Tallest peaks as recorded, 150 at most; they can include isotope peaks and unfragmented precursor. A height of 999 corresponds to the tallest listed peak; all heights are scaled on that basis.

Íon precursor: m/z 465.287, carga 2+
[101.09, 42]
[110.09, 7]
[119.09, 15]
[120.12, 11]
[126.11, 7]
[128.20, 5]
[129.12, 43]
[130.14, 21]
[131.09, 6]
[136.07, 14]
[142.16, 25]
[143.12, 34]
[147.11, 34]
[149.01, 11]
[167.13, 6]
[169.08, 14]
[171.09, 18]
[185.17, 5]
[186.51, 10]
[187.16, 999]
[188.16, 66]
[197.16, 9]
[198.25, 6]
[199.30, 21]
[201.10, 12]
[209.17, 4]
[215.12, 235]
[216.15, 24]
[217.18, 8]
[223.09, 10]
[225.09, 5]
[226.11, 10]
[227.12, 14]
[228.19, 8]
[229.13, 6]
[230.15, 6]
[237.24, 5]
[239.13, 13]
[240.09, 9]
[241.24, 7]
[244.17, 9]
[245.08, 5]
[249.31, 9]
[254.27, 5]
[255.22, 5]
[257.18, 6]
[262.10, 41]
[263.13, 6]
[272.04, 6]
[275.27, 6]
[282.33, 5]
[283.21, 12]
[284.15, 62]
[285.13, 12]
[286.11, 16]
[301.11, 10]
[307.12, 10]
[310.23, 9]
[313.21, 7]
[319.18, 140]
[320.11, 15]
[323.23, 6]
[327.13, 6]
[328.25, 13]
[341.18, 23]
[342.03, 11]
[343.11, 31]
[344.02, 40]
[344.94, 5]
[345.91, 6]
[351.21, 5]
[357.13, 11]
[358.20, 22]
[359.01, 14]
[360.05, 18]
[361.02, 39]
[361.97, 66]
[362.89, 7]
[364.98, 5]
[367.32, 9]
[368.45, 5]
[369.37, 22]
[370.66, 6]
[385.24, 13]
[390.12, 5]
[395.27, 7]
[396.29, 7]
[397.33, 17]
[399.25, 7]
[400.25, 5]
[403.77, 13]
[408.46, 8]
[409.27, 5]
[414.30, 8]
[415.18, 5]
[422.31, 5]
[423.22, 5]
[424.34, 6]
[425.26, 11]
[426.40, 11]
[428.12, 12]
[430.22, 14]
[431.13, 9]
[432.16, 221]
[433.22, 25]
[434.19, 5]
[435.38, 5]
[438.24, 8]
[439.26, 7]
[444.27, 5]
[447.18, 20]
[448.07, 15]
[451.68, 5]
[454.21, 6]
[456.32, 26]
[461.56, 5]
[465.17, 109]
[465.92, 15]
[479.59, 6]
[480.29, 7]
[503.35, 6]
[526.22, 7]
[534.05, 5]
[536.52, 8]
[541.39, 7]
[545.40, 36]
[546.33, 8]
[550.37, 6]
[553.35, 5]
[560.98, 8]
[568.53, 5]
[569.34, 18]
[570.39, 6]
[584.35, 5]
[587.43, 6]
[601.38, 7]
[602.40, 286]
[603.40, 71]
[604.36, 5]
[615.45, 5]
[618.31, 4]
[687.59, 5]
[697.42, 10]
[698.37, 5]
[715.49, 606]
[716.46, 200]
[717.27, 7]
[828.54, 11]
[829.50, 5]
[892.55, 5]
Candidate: TIIGIIGDK, probability 99%
Calculated monoisotopic mass: 928.5593 Da
Intensity explained: 65%
Bond coverage: 7 of 8
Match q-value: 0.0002
Observed mass: 928.559 Da
Order not shown by the fragments: T1-I2
Peak labels:
mz,ion
129.12,y1-H2O
147.11,y1
187.16,a2
215.12,b2
262.10,y2
319.18,y3
358.20,y7^2
432.16,y4
433.22,y4 M+1
456.32,precursor-H2O^2
545.40,y5
546.33,y5 M+1
602.40,y6
603.40,y6 M+1
715.49,y7
716.46,y7 M+1

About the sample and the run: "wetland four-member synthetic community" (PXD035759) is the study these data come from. Sample conditions: organism: Ruminiclostridium cellulolyticum + Desulfovibrio vulgaris + Methanospirillum hungatei + Methanosaeta concilii; strain: H10 + Hildenborough + JF-1 + GP6; material: cells (quad-culture cell pellet); medium: modified VM medium with 10 g/L cellulose. Digest: trypsin. Instrument: LTQ Orbitrap Elite, HCD. Fragment m/z values are accurate only to about 0.5.